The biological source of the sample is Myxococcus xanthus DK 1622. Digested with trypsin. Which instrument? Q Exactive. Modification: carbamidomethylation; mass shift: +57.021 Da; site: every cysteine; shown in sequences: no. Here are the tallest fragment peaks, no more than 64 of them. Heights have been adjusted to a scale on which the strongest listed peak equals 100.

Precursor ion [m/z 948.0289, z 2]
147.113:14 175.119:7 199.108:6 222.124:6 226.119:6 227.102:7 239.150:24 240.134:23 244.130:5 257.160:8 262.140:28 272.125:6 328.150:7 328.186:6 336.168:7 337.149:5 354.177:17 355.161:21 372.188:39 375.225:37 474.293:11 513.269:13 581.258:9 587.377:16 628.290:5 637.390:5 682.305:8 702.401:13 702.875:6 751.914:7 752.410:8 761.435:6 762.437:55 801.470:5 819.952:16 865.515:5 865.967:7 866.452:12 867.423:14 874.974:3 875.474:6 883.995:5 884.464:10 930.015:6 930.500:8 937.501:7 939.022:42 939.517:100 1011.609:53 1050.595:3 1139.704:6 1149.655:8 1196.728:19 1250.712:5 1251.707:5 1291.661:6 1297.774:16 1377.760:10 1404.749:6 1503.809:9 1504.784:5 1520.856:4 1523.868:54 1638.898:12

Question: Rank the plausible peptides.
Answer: QKDPETGKPLVDLVLDK (prob. 0.99)

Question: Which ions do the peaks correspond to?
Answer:
  147.113 y1
  262.140 y2
  375.225 y3
  474.293 y4
  587.377 y5
  702.401 y6
  801.470 y7
  1011.609 y9
  1139.704 y10
  1196.728 y11
  1297.774 y12
  1523.868 y14
  762.437 y14^2+
  1638.898 y15
  819.952 y15^2+
  883.995 y16^2+
  257.160 b2
  372.188 b3
  874.974 b16^2+
  244.130 y2-H2O
  239.150 b2-H2O
  240.134 b2-NH3
  354.177 b3-H2O
  355.161 b3-NH3
  581.258 b5-NH3
  682.305 b6-NH3
  867.423 b8-NH3
  1291.661 b12-NH3
  1404.749 b13-NH3
  702.875 b13-NH3^2+
  1503.809 b14-NH3
  751.914 b14-H2O^2+
  752.410 b14-NH3^2+
  865.967 b16-H2O^2+
  939.022 prec-H2O^2+
  939.517 prec-NH3^2+
  199.108 int. PE-CO
  227.102 int. PE
  328.150 int. PET
  328.186 int. LVD
  513.269 int. PETGK
  637.390 int. PLVDLV
  875.474 b16^2+ 13C

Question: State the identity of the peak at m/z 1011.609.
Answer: Ion y9 is the peak at m/z 1011.609: the last 9 residues (PLVDLVLDK), charge 1+.